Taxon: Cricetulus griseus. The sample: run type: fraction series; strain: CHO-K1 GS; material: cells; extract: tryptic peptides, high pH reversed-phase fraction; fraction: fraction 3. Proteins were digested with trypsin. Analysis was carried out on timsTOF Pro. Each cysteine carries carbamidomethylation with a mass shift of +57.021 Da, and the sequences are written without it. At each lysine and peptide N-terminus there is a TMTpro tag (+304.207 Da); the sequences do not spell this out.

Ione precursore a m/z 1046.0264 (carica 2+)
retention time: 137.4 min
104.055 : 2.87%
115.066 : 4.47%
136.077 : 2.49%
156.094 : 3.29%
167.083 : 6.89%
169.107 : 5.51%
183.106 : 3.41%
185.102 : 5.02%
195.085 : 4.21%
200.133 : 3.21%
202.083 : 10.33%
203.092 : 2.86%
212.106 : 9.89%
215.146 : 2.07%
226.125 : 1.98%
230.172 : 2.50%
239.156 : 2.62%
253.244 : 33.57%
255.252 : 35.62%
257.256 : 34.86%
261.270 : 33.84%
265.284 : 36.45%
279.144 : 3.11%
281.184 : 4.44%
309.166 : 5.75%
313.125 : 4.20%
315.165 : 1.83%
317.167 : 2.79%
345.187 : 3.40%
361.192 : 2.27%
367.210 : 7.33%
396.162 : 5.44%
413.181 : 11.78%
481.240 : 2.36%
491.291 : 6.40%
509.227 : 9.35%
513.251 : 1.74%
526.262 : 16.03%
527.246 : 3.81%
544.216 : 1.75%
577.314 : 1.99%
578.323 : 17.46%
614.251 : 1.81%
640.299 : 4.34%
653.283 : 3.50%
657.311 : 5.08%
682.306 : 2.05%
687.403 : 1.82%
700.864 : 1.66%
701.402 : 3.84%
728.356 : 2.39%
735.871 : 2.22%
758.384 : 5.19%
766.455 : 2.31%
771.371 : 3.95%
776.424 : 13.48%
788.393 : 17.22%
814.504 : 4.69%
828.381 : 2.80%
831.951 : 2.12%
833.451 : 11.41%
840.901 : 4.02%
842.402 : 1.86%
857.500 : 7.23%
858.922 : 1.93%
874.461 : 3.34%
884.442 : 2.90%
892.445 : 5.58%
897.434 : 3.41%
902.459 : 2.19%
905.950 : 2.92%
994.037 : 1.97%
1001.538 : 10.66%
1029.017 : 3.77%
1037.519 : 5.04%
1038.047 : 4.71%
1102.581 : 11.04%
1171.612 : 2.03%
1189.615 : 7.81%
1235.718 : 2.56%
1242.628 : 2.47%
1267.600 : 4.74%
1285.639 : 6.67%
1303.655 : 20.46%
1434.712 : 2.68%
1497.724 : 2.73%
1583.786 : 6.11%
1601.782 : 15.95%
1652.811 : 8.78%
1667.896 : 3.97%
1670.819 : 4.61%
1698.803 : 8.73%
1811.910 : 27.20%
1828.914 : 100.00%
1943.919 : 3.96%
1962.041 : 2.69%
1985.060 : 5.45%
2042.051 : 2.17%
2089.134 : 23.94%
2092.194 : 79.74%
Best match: WSPTGPATSNPNSNIML
Posterior probability: 0.99
Modified residues: only the fixed ones; Molecular formula: C85[13C]7H144N22[15N]2O29S; Error: -2.1 ppm; Share of listed intensity explained: 33%; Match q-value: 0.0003; Measured neutral mass: 2090.038 Da; Peptide ends: one end was not made by the enzyme; Order taken from the database: P3-T4, P6-A7, P11-S13, N14-I15, M16-L17
Peak assignments:
315.17	SNI internal
491.29	b1
526.26	PNSNI internal
578.32	b2
771.37	y7-NH3
776.42	b4
788.39	y7
833.45	b5
1001.54	b7
1037.52	parent-NH3++
1102.58	b8
1171.61	b9-H2O
1189.62	b9
1285.64	b10-H2O
1303.66	b10
1497.72	b12-NH3
1583.79	b13-H2O
1601.78	b13
1698.80	b14-NH3
1828.91	b15